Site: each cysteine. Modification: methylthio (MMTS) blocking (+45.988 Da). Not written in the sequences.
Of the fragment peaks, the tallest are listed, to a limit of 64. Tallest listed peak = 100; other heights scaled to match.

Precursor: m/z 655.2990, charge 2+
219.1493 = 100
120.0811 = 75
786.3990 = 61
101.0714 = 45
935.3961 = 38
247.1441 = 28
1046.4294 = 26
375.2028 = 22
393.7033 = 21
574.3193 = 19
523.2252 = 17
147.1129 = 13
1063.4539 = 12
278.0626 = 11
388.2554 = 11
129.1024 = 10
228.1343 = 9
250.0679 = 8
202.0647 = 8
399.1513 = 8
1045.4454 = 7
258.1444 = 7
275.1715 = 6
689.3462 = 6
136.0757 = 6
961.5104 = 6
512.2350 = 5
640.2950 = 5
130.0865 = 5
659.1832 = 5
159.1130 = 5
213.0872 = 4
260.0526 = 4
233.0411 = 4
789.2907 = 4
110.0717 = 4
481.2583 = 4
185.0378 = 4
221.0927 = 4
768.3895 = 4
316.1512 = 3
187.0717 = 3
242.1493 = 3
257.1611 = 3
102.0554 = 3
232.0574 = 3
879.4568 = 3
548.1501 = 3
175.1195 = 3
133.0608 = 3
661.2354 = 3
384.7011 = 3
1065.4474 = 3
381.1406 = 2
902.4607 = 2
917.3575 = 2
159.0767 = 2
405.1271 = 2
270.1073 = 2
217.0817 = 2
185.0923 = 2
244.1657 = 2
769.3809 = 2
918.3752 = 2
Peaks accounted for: {"y1 +K": 147.1129, "y2 +Q": 275.1715, "y3 +L": 388.2554, "y5 +GE": 574.3193, "y6 +D": 689.3462, "y7 +P": 786.3990, "y7^2": 393.7033, "y8 +C": 935.3961, "y9 +Q": 1063.4539, "b2 +FV": 247.1441, "b3 +Q": 375.2028, "y1-H2O": 129.1024, "y1-NH3": 130.0865, "y2-H2O": 257.1611, "y2-NH3": 258.1444, "y7-H2O": 768.3895, "y7-H2O^2": 384.7011, "y8-NH3": 918.3752, "y9-H2O": 1045.4454, "y9-NH3": 1046.4294, "y9-H2O^2": 523.2252, "a2": 219.1493, "int GE-CO": 159.0767, "int PD-CO": 185.0923, "int GE": 187.0717, "int PD": 213.0872, "int VQ": 228.1343, "int LQ": 242.1493, "int QC-CO": 250.0679, "int PDG": 270.1073, "int QC": 278.0626, "int PDGE": 399.1513, "int PDGEL": 512.2350, "int PDGELQ": 640.2950, "Q immonium": 101.0714, "E immonium": 102.0554, "F immonium": 120.0811}
Assignment: FVQCPDGELQK (very strong, 99%)
Formula: C56H88N14O18S2; Theoretical neutral mass: 1308.5842 Da; Mass error: -0.6 ppm; Bonds covered: 8 of 10; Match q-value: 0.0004; Protein match: RuvB-like 2 (RUVBL2, Q9Y230); Location: 224-234; Protein's organism: Homo sapiens

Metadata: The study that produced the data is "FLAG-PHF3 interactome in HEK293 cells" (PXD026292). The biological material was derived from Homo sapiens. Proteolytic enzyme: trypsin. Spectra from Q Exactive, fragmentation method HCD.